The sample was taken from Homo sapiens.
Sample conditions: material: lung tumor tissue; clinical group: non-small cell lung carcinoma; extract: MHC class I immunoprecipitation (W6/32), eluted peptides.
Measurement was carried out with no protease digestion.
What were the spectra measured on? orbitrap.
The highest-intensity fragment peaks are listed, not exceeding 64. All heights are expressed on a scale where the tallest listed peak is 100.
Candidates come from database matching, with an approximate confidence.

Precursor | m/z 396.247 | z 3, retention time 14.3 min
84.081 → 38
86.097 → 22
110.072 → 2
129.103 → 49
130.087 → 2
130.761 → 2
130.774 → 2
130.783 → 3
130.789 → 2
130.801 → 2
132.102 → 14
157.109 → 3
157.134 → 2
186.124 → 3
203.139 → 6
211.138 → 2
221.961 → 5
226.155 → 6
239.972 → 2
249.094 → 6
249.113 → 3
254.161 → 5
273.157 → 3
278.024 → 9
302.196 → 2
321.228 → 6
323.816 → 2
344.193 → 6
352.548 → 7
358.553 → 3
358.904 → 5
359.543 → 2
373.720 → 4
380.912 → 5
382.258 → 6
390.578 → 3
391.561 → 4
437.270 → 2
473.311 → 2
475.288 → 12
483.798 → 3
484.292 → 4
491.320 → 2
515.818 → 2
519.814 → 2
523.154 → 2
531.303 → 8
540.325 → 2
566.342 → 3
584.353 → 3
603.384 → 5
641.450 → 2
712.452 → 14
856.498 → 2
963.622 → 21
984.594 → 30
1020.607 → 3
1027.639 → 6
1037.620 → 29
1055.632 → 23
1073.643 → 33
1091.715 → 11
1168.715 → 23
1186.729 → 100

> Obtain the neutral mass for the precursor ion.
Neutral mass: 1185.719 Da; formula: (m/z − 1.00728) × 3.

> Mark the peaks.
132.10 -> y1, 203.14 -> y2, 475.29 -> y5, 603.38 -> y6, 302.20 -> y6++, 515.82 -> y10++, 254.16 -> b2, 382.26 -> b3, 584.35 -> b5, 712.45 -> b6, 856.50 -> b8, 984.59 -> b9, 1055.63 -> b10, 566.34 -> b5-H2O, 483.80 -> b9-H2O++, 484.29 -> b9-NH3++, 1037.62 -> b10-H2O, 1027.64 -> a10, 1186.73 -> parent, 273.16 -> internal KSG, 344.19 -> internal SGKA, 84.08 -> imm K-NH3, 86.10 -> imm L/I

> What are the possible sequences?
{"RPKTTKSGKAL": "99%"}

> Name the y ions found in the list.
y1, y2, y5, y6 and y10.

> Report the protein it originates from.
Melanoma-associated antigen D4 (MAGED4, Q96JG8), residues 285 to 295.

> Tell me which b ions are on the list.
b2, b3, b5, b6, b8, b9 and b10.

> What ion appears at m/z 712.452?
Peak at m/z 712.452, assigned b6: the first 6 residues (RPKTTK), charge 1+.